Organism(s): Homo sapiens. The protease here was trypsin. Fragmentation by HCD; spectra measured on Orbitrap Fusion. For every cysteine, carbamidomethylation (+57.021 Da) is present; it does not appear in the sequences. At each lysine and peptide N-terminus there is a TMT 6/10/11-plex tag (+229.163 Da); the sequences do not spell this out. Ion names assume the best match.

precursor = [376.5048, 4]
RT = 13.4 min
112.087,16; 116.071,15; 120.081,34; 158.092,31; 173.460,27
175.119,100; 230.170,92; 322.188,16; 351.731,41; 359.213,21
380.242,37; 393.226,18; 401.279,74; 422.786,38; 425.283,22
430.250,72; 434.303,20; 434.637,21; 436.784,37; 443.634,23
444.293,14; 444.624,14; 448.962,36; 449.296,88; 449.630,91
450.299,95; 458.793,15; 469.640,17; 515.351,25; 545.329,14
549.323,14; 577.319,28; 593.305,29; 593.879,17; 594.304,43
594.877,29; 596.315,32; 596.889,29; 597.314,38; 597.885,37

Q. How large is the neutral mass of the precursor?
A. By the relation M = (m/z − 1.00728) × 4, M is 1501.990 Da.

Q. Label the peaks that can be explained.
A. 112.087 -> R-NH3 immonium | 158.092 -> y1-NH3 | 175.119 -> y1 | 230.170 -> intact tag | 351.731 -> b2^2+ | 380.242 -> b3^2+ | 401.279 -> y5^2+ | 436.784 -> b4^2+ | 443.634 -> b6^3+ | 458.793 -> y6^2+ | 515.351 -> y2-NH3

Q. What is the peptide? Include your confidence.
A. {"KDGLVKR": "very strong, 99%"}

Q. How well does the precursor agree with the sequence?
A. The calculated m/z is 376.5051, so the error is -0.8 ppm.

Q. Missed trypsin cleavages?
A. 2 missed, following K1 and K6.